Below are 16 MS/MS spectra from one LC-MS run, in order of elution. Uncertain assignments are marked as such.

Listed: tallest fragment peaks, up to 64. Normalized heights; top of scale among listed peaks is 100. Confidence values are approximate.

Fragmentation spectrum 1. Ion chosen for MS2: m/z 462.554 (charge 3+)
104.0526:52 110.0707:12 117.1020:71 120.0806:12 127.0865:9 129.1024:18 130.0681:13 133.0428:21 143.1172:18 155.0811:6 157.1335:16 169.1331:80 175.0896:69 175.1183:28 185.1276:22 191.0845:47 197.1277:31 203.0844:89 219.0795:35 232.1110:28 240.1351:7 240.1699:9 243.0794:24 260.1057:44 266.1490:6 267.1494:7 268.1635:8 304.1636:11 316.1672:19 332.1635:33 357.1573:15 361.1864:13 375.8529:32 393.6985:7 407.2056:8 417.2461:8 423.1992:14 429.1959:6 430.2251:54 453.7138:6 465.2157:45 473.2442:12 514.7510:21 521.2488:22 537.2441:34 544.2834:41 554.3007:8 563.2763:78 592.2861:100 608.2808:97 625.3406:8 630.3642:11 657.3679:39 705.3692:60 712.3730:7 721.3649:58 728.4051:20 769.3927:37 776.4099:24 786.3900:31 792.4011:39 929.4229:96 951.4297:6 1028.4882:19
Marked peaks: 175.1183 is y1 +R; 304.1636 is y2 +E; 417.2461 is y3 +I; 554.3007 is y4 +H; 625.3406 is y5 +A; 712.3730 is y6 +S; 769.3927 is y7 +G; 929.4229 is y8 +C(cam); 465.2157 is y8^2; 1028.4882 is y9 +V; 514.7510 is y9^2; 563.2763 is y10^2 +P; 375.8529 is y10^3; 429.1959 is y11^3 +C(cam); 260.1057 is b2 +VC(cam); 357.1573 is b3 +P; 232.1110 is a2; 110.0707 is Imm-H; 133.0428 is Imm-C(cam)
Peptide call: VC(cam)PVC(cam)GSAHIER with an M+1 precursor, 0.99
Calculated mass: 1383.6387 Da
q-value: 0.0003

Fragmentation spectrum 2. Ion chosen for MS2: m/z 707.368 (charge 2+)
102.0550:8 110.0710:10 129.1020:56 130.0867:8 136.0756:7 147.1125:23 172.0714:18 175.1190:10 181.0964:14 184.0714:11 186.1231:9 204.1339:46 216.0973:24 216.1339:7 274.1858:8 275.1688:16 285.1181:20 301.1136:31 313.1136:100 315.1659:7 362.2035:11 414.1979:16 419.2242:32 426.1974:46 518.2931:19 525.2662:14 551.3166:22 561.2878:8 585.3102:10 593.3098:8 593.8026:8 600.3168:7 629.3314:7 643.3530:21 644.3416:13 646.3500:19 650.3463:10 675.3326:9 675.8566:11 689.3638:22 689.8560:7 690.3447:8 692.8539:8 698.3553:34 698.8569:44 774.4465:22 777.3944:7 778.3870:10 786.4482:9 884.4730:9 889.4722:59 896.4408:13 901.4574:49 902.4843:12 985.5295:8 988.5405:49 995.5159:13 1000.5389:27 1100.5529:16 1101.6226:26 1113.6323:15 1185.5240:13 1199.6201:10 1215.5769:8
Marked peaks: 147.1125 is y1 +K; 216.1339 is y2 +S(-h2o); 786.4482 is y8; 1000.5389 is y10 +VD; 1113.6323 is y11 +L; 650.3463 is y13^2 +GE; 172.0714 is b2 +NG; 301.1136 is b3 +E; 414.1979 is b4 +L; 129.1020 is y1-18; 130.0867 is y1-17; 698.8569 is prec-17^2; 216.0973 is int GSA; 285.1181 is int GSAS(-h2o); 315.1659 is int VGSA; 102.0550 is Imm-E
Peptide call: NGELVDKQVGSAS(-h2o)K, 0.50; alternatively NGELVDKQVGS(-h2o)ASK, 0.30; alternatively NGELVD(-h2o)KQVGSASK, 0.05
Same sequence; the site is what is uncertain.

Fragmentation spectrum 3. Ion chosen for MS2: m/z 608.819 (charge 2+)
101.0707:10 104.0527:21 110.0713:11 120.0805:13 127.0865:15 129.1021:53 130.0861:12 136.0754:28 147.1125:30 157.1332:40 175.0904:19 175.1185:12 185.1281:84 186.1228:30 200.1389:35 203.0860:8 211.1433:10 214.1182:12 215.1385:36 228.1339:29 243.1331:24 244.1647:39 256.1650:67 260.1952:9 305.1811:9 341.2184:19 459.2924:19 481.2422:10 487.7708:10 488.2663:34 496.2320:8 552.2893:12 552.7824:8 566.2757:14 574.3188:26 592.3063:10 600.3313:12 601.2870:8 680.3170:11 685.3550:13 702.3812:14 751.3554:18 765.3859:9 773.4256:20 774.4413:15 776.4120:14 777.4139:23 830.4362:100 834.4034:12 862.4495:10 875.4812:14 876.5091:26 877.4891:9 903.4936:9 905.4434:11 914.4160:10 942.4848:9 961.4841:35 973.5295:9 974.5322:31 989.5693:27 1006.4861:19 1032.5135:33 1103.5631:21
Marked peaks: 147.1125 is y1 +K; 260.1952 is y2 +L; 459.2924 is y4 +AQ; 574.3188 is y5 +N(deam); 702.3812 is y6 +Q; 830.4362 is y8 +GA; 961.4841 is y9 +M; 481.2422 is y9^2; 1032.5135 is y10 +A; 1103.5631 is y11 +A; 185.1281 is b2 +LA; 256.1650 is b3 +A; 129.1021 is y1-18; 130.0861 is y1-17; 685.3550 is y6-17; 157.1332 is a2; 175.0904 is int AM-28; 203.0860 is int AM; 101.0707 is Imm-Q; 104.0527 is Imm-M
Peptide call: LAAMGAQN(deam)AQLK, 0.98
Calculated mass: 1215.6282 Da
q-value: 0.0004

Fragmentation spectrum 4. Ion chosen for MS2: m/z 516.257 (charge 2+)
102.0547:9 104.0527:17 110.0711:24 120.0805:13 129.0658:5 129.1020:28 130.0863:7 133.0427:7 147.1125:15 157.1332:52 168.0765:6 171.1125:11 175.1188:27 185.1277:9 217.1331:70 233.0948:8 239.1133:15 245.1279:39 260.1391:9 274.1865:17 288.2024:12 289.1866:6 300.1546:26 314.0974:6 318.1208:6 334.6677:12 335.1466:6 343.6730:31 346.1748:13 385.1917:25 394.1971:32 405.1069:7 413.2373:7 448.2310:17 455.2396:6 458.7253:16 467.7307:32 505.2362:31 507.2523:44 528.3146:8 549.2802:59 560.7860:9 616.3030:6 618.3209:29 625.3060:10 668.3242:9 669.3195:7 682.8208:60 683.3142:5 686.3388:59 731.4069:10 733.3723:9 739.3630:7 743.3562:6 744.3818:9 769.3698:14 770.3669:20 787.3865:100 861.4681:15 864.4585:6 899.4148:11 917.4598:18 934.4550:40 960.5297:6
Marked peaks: 175.1188 is y1 +R; 335.1466 is y2 +C(cam); 448.2310 is y3 +I; 549.2802 is y4 +T; 686.3388 is y5 +H; 343.6730 is y5^2; 787.3865 is y6 +T; 394.1971 is y6^2; 934.4550 is y7 +F; 467.7307 is y7^2; 245.1279 is b2 +PF; 346.1748 is b3 +T; 318.1208 is y2-17; 668.3242 is y5-18; 334.6677 is y5-18^2; 769.3698 is y6-18; 770.3669 is y6-17; 385.1917 is y6-18^2; 458.7253 is y7-18^2; 217.1331 is a2; 507.2523 is prec-18^2; 239.1133 is int TH; 110.0711 is Imm-H; 120.0805 is Imm-F; 133.0427 is Imm-C(cam)
Peptide call: PFTHTIC(cam)R, 0.99
Calculated mass: 1030.5018 Da
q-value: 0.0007

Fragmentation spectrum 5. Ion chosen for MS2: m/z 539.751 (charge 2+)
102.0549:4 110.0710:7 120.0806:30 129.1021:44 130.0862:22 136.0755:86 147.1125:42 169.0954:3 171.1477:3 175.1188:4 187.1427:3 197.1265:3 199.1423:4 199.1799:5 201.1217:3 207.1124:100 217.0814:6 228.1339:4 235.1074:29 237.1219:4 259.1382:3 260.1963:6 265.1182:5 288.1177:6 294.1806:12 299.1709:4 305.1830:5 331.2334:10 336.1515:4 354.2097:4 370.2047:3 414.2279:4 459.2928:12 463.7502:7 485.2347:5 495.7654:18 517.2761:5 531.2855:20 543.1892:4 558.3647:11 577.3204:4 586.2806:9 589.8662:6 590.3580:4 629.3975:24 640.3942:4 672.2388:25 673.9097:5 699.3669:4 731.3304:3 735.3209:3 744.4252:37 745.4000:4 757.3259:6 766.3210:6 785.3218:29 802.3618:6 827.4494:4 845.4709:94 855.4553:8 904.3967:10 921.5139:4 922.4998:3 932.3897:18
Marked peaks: 147.1125 is y1 +K; 294.1806 is y2 +F; 672.2388 is b5; 785.3218 is b6 +L; 932.3897 is b7 +F; 129.1021 is y1-18; 130.0862 is y1-17; 757.3259 is a6; 904.3967 is a7; 102.0549 is Imm-E; 120.0806 is Imm-F
Peptide call: C(pyrocam)RNEELFK, 0.55

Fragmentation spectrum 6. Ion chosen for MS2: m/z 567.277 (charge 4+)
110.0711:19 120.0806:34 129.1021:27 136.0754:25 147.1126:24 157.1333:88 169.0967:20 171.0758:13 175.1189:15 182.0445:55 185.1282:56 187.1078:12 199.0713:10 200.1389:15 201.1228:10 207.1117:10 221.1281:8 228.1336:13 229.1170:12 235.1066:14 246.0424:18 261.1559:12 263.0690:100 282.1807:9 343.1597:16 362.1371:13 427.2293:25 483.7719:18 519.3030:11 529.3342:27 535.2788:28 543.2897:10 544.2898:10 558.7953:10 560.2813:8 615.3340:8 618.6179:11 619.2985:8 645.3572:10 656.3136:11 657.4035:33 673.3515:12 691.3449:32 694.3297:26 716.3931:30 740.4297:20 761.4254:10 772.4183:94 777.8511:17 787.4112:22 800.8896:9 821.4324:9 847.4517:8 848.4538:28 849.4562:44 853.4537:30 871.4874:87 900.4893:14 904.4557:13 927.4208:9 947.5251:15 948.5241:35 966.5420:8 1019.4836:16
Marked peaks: 175.1189 is y1 +R; 777.8511 is y13^2; 927.4208 is y16^2 +DAI; 618.6179 is y16^3; 656.3136 is y17^3 +L; 694.3297 is y18^3 +N; 185.1282 is b2 +AL; 848.4538 is b8; 157.1333 is a2; 110.0711 is Imm-H; 849.4562 is b8 isotope
Peptide call: ALNLDAIHDTVHEM(ox)AKDEAR with an M+1 precursor, 0.20; alternatively ALN(deam)LDAIHDTVHEM(ox)AKDEAR, 0.05
A deamidated peptide is hard to tell from a heavier isotope of the unmodified one.

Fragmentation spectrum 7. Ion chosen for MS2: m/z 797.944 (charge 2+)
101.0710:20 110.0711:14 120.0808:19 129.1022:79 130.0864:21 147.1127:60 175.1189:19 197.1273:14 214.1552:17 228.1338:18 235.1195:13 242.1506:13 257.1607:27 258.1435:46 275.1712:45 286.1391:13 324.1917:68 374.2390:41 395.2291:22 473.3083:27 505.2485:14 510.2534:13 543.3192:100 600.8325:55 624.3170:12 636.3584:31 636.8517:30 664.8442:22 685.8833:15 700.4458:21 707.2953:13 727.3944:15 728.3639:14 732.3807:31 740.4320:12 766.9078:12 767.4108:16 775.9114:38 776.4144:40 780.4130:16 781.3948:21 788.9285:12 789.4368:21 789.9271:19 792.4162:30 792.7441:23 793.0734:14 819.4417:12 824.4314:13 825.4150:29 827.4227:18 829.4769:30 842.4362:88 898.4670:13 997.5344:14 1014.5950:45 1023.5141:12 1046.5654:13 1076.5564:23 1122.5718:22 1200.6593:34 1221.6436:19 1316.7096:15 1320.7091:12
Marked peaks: 147.1127 is y1 +K; 275.1712 is y2 +Q; 374.2390 is y3 +V; 473.3083 is y4 +V; 829.4769 is y8; 1014.5950 is y10 +GK; 543.3192 is y11^2 +A; 510.2534 is b5; 1023.5141 is b11; 1122.5718 is b12 +V; 1221.6436 is b13 +V; 1320.7091 is b14 +V; 129.1022 is y1-18; 130.0864 is y1-17; 257.1607 is y2-18; 258.1435 is y2-17; 324.1917 is b3-18; 395.2291 is b4-18; 789.4368 is prec-17^2; 228.1338 is int GAV; 101.0710 is Imm-Q
Peptide call: EIVAN(-nh3)AGKEGAVVVQK, 0.75

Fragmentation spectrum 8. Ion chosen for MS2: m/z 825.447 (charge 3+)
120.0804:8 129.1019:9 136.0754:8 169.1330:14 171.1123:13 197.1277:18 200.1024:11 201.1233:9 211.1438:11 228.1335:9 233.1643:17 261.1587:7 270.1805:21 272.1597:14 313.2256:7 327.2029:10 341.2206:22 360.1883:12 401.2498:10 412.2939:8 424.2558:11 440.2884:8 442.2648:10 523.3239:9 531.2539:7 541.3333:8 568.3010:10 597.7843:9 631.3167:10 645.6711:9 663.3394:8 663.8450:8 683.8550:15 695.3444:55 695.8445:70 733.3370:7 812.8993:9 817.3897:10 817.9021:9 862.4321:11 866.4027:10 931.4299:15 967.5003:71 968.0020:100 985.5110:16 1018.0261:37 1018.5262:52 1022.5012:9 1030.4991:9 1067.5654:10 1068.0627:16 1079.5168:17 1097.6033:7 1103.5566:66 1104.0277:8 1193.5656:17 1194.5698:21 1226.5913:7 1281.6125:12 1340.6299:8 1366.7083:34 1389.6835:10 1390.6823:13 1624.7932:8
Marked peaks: 401.2498 is y4; 1097.6033 is y10; 1366.7083 is y13 +PGD; 683.8550 is y13^2; 1624.7932 is y15 +EE; 812.8993 is y15^2; 862.4321 is y16^2 +V; 967.5003 is y18^2 +PL; 1018.0261 is y19^2 +T; 1067.5654 is y20^2 +V; 171.1123 is b2 +LG; 270.1805 is b3 +V; 341.2206 is b4 +A; 440.2884 is b5 +V; 541.3333 is b6 +T; 129.1019 is y1-18; 523.3239 is b6-18; 313.2256 is a4; 412.2939 is a5; 228.1335 is int GVA; 272.1597 is int AVT; 327.2029 is int GVAV; 968.0020 is y18^2 isotope; 1018.5262 is y19^2 isotope; 1068.0627 is y20^2 isotope
Peptide call: LGVAVTPLVEEPGDTQRPVDKS(-h2o)GK, 0.25; alternatively LGVAVTPLVEEPGDT(-h2o)QRPVDKSGK, 0.05; alternatively LGVAVTPLVEEPGDTQRPVD(-h2o)KSGK, 0.05
Same sequence; the site is what is uncertain.

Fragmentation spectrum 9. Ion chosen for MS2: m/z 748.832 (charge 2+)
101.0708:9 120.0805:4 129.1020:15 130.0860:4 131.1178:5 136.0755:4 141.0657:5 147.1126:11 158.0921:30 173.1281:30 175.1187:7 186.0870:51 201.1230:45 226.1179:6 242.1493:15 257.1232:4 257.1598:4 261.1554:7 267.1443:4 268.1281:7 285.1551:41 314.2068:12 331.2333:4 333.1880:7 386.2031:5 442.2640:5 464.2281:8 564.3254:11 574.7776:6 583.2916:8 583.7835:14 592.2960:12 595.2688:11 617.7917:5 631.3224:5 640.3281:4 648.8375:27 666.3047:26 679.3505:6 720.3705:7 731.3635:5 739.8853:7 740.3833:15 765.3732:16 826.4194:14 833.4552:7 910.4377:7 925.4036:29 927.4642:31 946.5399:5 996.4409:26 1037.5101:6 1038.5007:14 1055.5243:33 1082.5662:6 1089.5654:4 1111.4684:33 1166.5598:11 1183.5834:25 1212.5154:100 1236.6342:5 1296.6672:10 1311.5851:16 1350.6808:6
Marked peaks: 175.1187 is y1 +R; 333.1880 is y3 +SA; 464.2281 is y4 +M; 595.2688 is y5 +M; 666.3047 is y6 +A; 765.3732 is y7 +V; 925.4036 is y8 +C(cam); 996.4409 is y9 +A; 1111.4684 is y10 +D; 1212.5154 is y11 +T; 1311.5851 is y12 +V; 186.0870 is b2 +NA; 285.1551 is b3 +V; 386.2031 is b4 +T; 267.1443 is b3-18; 268.1281 is b3-17; 158.0921 is a2; 257.1598 is a3; 173.1281 is int VT-28; 201.1230 is int VT
Peptide call: NAVTDAC(cam)VAMMSAR, 0.95
Calculated mass: 1495.6582 Da
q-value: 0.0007

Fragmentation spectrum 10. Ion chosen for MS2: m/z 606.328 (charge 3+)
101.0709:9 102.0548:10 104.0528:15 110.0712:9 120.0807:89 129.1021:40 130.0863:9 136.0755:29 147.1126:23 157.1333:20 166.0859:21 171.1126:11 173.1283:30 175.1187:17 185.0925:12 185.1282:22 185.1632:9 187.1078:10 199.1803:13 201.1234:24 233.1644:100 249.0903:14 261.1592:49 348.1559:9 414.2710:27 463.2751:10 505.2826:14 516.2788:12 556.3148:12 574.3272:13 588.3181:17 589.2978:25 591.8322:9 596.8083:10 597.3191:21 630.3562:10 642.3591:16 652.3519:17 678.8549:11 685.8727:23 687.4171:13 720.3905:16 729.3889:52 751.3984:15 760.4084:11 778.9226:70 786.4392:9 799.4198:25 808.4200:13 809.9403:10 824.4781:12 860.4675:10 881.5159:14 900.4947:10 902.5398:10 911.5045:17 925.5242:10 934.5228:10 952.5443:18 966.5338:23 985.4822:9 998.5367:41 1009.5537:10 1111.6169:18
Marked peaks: 147.1126 is y1 +K; 261.1592 is y3 +GG; 516.2788 is y6 +PTG; 760.4084 is y8 +LM; 808.4200 is y16^2; 201.1234 is b2 +TV; 642.3591 is b6; 129.1021 is y1-18; 130.0863 is y1-17; 187.1078 is y2-17; 799.4198 is y16-18^2; 173.1283 is a2; 104.0528 is Imm-M
Peptide call: TVLDGRDSLVLMPTGGGK with an M+1 precursor, 0.55

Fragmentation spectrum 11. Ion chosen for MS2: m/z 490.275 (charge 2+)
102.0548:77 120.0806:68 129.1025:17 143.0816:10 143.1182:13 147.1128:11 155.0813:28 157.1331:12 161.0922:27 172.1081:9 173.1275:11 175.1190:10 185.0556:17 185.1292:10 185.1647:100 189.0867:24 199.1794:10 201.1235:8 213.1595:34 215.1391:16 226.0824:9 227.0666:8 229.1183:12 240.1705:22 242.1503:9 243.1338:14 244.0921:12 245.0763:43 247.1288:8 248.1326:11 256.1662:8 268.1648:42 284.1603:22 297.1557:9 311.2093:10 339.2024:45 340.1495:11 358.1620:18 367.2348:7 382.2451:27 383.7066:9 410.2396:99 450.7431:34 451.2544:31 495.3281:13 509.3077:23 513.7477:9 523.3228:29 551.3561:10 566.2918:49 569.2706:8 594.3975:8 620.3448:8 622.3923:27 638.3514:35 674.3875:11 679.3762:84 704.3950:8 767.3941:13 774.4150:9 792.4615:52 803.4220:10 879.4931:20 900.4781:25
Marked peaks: 245.0763 is y2 +N(-nh3)E; 358.1620 is y3 +I; 767.3941 is y8; 213.1595 is b2 +VL; 367.2348 is b4 +PG; 551.3561 is b6 +IA; 622.3923 is b7 +A; 227.0666 is y2-18; 340.1495 is y3-18; 185.1647 is a2; 594.3975 is a7; 102.0548 is Imm-E
Peptide call: VLPGIAAIN(-nh3)E, 0.70

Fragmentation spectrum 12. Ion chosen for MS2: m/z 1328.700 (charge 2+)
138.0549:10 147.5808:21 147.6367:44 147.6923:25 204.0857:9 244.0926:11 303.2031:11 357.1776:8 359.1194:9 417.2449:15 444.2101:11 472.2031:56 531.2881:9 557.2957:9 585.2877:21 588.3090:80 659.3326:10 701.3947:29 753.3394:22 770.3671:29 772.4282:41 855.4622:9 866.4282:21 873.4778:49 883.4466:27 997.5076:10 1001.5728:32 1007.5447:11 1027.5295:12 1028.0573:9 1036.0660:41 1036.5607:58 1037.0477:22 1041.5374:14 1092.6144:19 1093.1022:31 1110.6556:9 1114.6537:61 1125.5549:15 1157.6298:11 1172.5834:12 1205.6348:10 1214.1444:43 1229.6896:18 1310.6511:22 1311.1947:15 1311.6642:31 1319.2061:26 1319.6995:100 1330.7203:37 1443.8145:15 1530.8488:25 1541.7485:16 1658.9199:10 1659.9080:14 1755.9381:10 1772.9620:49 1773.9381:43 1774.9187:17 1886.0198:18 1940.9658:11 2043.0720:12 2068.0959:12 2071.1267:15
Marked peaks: 303.2031 is y3 +GVK; 417.2449 is y4 +N; 531.2881 is y5 +N; 588.3090 is y6 +G; 701.3947 is y7 +I; 772.4282 is y8 +A; 873.4778 is y9 +T; 1001.5728 is y10 +K; 1114.6537 is y11 +L; 1229.6896 is y12 +D; 1330.7203 is y13 +T; 1443.8145 is y14 +L; 1530.8488 is y15 +S; 1658.9199 is y16 +Q; 1772.9620 is y17 +N; 1886.0198 is y18 +I; 1007.5447 is y19^2 +Q; 2071.1267 is y20 +G; 1036.0660 is y20^2; 1092.6144 is y21^2 +I; 1214.1444 is y23^2 +NE; 472.2031 is b4; 585.2877 is b5 +I; 770.3671 is b7 +GQ; 883.4466 is b8 +I; 997.5076 is b9 +N; 1125.5549 is b10 +Q; 1541.7485 is b14; 2068.0959 is b19; 1205.6348 is b23^2; 855.4622 is y9-18; 1755.9381 is y17-17; 1027.5295 is y20-17^2; 753.3394 is b7-17; 866.4282 is b8-17; 444.2101 is a4; 557.2957 is a5; 1319.2061 is prec-18^2; 1319.6995 is prec-17^2; 244.0926 is int NE; 357.1776 is int NEI; 359.1194 is int DNE; 1036.5607 is y20^2 isotope
Peptide call: IDNEIGQINQSLTDLKTAIGNNGVK with an M+1 precursor, 0.99
Calculated mass: 2654.3875 Da
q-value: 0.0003

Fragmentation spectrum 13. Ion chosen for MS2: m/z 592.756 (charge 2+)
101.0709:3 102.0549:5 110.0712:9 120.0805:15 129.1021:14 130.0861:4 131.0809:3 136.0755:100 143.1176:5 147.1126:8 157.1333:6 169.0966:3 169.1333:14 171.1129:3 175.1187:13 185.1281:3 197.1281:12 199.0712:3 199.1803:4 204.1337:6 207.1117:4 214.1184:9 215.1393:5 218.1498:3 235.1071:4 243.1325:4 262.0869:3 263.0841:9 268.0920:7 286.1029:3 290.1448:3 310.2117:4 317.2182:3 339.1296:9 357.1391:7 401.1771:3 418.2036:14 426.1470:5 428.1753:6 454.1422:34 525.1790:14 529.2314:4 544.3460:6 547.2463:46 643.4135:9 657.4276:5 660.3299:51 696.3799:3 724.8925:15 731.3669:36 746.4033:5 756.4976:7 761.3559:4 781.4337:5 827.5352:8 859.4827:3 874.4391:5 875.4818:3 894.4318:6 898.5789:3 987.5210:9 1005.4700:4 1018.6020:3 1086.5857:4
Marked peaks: 175.1187 is y1 +R; 290.1448 is y2 +D; 418.2036 is y3 +Q; 547.2463 is y4 +E; 660.3299 is y5 +L; 731.3669 is y6 +A; 894.4318 is y7 +Y; 454.1422 is b3 +C(pyrocam)FY; 525.1790 is b4 +A; 401.1771 is y3-17; 529.2314 is y4-18; 263.0841 is a2; 426.1470 is a3; 157.1333 is int AL-28; 185.1281 is int AL; 207.1117 is int YA-28; 215.1393 is int LE-28; 235.1071 is int YA; 243.1325 is int LE; 101.0709 is Imm-Q; 102.0549 is Imm-E; 120.0805 is Imm-F; 136.0755 is Imm-Y
Peptide call: C(pyrocam)FYALEQDR, 0.75

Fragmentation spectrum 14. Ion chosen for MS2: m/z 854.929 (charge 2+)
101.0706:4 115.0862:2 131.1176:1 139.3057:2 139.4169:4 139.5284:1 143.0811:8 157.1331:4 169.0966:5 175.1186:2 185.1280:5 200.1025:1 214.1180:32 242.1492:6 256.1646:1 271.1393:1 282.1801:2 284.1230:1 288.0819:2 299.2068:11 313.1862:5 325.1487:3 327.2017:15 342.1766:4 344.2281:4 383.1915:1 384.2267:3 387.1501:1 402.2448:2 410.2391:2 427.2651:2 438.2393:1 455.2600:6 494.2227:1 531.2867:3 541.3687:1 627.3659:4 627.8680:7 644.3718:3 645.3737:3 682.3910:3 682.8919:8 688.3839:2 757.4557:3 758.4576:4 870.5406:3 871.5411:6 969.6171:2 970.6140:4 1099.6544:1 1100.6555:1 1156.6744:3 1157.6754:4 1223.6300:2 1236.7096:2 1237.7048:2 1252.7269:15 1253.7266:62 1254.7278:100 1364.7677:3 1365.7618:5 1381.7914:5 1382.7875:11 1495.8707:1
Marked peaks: 541.3687 is y5; 1223.6300 is y11; 288.0819 is b3 +N(deam)GD; 387.1501 is b4 +V; 758.4576 is y7-17
Peptide call: N(deam)GDVVEMTSYAPLLAK, 0.25

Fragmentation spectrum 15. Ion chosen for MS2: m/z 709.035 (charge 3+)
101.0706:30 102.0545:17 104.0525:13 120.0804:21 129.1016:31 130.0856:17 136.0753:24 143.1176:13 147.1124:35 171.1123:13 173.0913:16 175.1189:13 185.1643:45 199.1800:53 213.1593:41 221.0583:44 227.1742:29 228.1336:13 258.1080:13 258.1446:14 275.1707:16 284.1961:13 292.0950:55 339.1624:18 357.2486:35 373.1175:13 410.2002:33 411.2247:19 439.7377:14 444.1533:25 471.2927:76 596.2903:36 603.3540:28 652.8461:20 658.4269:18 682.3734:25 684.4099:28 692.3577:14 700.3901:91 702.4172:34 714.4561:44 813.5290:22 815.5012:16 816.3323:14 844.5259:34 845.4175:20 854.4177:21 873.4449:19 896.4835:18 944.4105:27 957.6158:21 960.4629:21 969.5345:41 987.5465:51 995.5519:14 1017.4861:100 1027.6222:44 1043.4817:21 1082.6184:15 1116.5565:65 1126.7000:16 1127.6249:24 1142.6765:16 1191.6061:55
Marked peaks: 147.1124 is y1 +K; 275.1707 is y2 +Q; 471.2927 is y4 +PV; 969.5345 is y9; 1082.6184 is y10 +L; 258.1080 is b3 +AGE; 944.4105 is b9; 1043.4817 is b10 +V; 129.1016 is y1-18; 130.0856 is y1-17; 258.1446 is y2-17; 101.0706 is a2; 102.0545 is Imm-E; 104.0525 is Imm-M
Peptide call: AGEMNEALQVLDGLNVPVQK, 0.85; alternatively AGEMNEALQVLN(deam)GLNVPVQK, 0.05
Calculated mass: 2124.0885 Da

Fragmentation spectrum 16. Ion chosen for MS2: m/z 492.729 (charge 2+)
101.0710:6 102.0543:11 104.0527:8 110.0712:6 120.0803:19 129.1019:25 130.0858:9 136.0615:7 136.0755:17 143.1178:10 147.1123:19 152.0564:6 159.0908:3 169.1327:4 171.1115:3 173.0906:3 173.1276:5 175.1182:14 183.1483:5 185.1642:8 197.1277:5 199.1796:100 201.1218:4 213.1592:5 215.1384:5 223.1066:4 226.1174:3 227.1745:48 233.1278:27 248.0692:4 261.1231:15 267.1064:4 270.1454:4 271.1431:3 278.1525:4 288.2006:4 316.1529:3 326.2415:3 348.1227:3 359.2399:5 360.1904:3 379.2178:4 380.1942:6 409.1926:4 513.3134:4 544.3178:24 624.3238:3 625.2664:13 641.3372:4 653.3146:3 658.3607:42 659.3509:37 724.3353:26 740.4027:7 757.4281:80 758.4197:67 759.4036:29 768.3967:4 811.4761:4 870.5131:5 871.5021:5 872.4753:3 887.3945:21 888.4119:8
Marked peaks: 147.1123 is y1 +K; 278.1525 is y2 +M; 409.1926 is y3 +M; 625.2664 is y5 +TD; 724.3353 is y6 +V; 887.3945 is y7 +Y; 261.1231 is b2 +PY; 360.1904 is b3 +V; 129.1019 is y1-18; 130.0858 is y1-17; 233.1278 is a2; 104.0527 is Imm-M; 136.0755 is Imm-Y
Peptide call: PYVTDMMK, 0.99
Calculated mass: 983.4456 Da
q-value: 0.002

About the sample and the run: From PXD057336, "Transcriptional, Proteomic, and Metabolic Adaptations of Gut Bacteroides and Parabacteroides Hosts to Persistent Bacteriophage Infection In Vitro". For digestion, trypsin was used. Spectra were acquired by HCD fragmentation; the instrument was Orbitrap Exploris 480.